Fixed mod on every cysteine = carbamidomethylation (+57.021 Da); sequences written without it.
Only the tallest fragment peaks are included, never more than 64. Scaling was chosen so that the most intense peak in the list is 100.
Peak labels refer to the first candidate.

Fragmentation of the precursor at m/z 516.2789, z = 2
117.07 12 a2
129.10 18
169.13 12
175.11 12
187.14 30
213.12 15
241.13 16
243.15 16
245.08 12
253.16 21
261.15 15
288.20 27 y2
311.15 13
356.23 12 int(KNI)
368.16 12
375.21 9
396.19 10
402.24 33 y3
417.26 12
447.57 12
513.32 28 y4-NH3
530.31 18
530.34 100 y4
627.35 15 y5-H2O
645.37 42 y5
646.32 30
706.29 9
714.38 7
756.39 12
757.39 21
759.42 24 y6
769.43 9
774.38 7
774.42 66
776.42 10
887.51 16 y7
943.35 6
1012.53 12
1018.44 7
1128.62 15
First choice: SGKNDKNIR (confidence 90%)
PTMs: none | Calculated mass: 1030.5520 Da | Matched intensity: 40% | Bond coverage: 6 of 8 | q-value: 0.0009 | Stretches of unproven order: S1-G2, I8-R9

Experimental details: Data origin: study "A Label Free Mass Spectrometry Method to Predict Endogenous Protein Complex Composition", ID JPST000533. Sample source (organism): Arabidopsis thaliana. The digest was prepared with trypsin.